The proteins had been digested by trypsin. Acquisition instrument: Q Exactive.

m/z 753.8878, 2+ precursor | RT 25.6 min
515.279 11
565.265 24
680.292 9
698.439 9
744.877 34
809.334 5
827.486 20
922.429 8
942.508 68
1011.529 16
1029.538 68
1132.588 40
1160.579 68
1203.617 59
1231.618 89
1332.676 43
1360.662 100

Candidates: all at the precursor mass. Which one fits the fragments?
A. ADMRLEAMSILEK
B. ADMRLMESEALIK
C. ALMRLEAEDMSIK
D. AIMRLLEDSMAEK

Answer: D
Ion types: b and y; matched: 2 for A, 1 for B, 2 for C and 11 for D.

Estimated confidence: 0.99
Matched peaks: b12 at 1360.662; b11 at 1231.618; b9 at 1029.538; b10 at 1160.579; b8 at 942.508; a11 at 1203.617; a10 at 1132.588; prec-H2O^2 at 744.877; y5 at 565.265; b7 at 827.486; b9-H2O at 1011.529; b9^2 at 515.279; y6 at 680.292; b6 at 698.439; y7 at 809.334